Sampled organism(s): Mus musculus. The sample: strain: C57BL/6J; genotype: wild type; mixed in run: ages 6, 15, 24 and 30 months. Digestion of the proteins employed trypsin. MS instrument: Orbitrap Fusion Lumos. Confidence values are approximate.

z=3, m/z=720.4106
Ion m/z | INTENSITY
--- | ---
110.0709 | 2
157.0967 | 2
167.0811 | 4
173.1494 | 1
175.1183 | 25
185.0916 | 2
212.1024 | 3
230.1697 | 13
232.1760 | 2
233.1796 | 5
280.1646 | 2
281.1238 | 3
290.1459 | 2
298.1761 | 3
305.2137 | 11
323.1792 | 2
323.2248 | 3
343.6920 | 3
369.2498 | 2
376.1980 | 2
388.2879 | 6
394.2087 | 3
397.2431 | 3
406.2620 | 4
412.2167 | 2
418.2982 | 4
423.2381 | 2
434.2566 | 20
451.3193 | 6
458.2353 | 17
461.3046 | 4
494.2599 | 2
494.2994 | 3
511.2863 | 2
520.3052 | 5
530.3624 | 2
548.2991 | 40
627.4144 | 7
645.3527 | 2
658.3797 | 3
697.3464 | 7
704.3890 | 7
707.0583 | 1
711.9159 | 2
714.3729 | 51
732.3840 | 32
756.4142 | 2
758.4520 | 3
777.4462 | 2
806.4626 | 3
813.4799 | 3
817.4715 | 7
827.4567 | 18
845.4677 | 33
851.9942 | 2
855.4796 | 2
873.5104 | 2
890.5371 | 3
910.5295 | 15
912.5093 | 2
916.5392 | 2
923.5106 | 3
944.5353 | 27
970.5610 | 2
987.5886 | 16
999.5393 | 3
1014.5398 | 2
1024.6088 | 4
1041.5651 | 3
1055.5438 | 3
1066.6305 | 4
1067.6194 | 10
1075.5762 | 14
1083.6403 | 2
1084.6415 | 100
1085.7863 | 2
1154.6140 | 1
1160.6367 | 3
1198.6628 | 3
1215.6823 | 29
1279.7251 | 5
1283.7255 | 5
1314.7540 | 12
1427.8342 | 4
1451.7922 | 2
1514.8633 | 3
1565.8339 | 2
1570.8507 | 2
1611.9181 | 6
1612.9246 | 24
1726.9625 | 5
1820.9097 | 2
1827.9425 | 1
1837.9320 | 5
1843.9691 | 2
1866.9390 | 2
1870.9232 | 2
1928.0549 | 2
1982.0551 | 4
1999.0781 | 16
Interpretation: [TMTpro]-ENPSLVMPPK[TMTpro]PADR (99%)
Modifications: a TMTpro tag on the N-terminus and a TMTpro tag on K10; Elemental formula: C83[13C]14H161N21[15N]4O27S; Precursor mass error: +1.6 ppm; Matched intensity: 75%; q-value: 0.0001; Organism: Mus musculus; Neutral mass: 2158.210 Da
Peak identities: 157.0967 -> int. PS-CO, 167.0811 -> int. PS-H2O, 175.1183 -> y1, 185.0916 -> int. PS, 212.1024 -> int. NP, 280.1646 -> int. PSL-H2O, 290.1459 -> y2, 298.1761 -> int. PSL, 305.2137 -> intact tag, 397.2431 -> int. PSLV, 406.2620 -> a1, 412.2167 -> int. NPSL, 434.2566 -> b1, 458.2353 -> y4, 494.2994 -> y6++, 520.3052 -> a2, 530.3624 -> int. PK[TMTpro], 548.2991 -> b2, 627.4144 -> int. PPK[TMTpro], 645.3527 -> b3, 704.3890 -> a4, 714.3729 -> b4-H2O, 732.3840 -> b4, 758.4520 -> int. MPPK[TMTpro], 806.4626 -> y12++, 813.4799 -> int. PK[TMTpro]PAD, 817.4715 -> a5, 827.4567 -> b5-H2O, 845.4677 -> b5, 873.5104 -> y5-NH3, 890.5371 -> y5, 910.5295 -> int. PPK[TMTpro]PAD, 916.5392 -> a6, 944.5353 -> b6, 970.5610 -> y6-NH3, 987.5886 -> y6, 1066.6305 -> y7-H2O, 1067.6194 -> y7-NH3, 1075.5762 -> b7, 1084.6415 -> y7, 1154.6140 -> b8-H2O, 1198.6628 -> y8-NH3, 1215.6823 -> y8, 1314.7540 -> y9, 1427.8342 -> y10, 1514.8633 -> y11, 1611.9181 -> y12